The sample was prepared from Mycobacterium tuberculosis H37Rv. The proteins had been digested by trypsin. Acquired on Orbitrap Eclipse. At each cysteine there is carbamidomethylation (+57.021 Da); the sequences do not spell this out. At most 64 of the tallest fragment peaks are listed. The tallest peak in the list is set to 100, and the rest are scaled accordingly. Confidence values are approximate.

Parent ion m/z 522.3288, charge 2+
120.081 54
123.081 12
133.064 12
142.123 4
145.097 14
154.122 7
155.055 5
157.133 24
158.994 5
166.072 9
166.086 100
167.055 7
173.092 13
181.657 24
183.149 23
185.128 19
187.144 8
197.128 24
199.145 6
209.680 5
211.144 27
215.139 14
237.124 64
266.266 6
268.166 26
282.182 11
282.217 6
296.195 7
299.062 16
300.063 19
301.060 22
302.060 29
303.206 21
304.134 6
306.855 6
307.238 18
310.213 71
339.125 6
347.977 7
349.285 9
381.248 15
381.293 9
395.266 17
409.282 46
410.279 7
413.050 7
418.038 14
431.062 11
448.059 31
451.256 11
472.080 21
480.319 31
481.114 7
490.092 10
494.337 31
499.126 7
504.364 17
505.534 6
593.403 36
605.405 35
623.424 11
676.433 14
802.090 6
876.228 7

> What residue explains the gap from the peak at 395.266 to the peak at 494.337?
That is a gap of 99.071, so it matches valine (V) (residue mass 99.068).

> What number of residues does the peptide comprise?
10 residues long.

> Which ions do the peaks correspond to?
166.086 (y1) | 237.124 (y2) | 451.256 (y4) | 185.128 (b2) | 282.182 (b3) | 395.266 (b4) | 494.337 (b5) | 593.403 (b6) | 157.133 (a2) | 310.213 (int PIV) | 381.248 (int APIV) | 409.282 (int PIVV) | 120.081 (immonium F)

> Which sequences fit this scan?
IAPIVVLTAF
Assignment confidence: 99%

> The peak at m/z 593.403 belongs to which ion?
m/z 593.403, ion b6, the first 6 residues (IAPIVV), charge 1+.

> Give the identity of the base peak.
The peak at m/z 166.086 comes from y1, that is, the last residue (F), charge 1+.